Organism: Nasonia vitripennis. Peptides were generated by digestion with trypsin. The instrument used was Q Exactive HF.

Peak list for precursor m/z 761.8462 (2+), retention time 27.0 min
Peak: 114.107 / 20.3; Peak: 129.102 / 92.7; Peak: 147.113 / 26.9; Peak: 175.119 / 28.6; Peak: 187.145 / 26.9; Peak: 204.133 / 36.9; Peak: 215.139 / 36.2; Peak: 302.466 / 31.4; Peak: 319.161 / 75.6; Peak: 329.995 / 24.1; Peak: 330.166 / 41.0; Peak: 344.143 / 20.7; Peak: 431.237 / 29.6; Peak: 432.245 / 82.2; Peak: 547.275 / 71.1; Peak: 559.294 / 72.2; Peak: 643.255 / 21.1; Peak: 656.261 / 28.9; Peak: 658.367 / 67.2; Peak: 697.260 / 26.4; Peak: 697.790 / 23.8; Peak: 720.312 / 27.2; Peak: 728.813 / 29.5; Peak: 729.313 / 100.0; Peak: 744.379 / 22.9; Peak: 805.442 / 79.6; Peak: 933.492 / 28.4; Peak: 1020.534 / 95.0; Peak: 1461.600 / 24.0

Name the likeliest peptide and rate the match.
DSDGQSQFVQQQR
Certainty: 99%

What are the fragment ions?
* 175.119 = y1
* 431.237 = y3
* 559.294 = y4
* 658.367 = y5
* 805.442 = y6
* 933.492 = y7
* 1020.534 = y8

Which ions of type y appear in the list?
y1, y3, y4, y5, y6, y7 and y8.